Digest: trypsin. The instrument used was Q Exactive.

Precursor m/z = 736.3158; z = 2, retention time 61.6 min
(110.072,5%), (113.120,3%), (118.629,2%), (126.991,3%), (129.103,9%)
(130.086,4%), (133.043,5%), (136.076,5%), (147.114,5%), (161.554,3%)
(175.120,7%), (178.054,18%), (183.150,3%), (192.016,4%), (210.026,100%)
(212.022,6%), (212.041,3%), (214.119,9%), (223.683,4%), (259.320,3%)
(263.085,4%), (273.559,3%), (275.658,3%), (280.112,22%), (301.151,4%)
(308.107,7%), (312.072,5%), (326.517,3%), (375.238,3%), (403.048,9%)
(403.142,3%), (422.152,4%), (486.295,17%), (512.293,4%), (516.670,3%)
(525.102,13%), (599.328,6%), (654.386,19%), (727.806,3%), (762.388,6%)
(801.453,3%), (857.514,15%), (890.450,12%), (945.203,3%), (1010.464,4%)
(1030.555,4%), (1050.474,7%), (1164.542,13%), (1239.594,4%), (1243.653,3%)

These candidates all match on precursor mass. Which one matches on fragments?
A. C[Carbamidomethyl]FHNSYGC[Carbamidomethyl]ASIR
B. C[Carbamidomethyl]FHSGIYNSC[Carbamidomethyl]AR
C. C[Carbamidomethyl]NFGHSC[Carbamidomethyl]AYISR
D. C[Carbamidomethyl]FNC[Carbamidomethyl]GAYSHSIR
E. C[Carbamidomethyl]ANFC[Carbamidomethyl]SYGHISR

Answer: D
The matched b and y ions number 4 for A, 3 for B, 4 for C, 10 for D and 3 for E.

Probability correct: 0.99
Marked peaks: {"110.07": "imm(H)", "133.04": "a1", "136.08": "imm(Y)", "175.12": "y1", "280.11": "a2", "308.11": "b2", "375.24": "y3", "403.14": "internal NC[Carbamidomethyl]GA", "422.15": "b3", "512.29": "y4", "599.33": "y5", "727.81": "precursor-NH3²⁺", "762.39": "y6", "890.45": "y8", "1050.47": "y9", "1164.54": "y10"}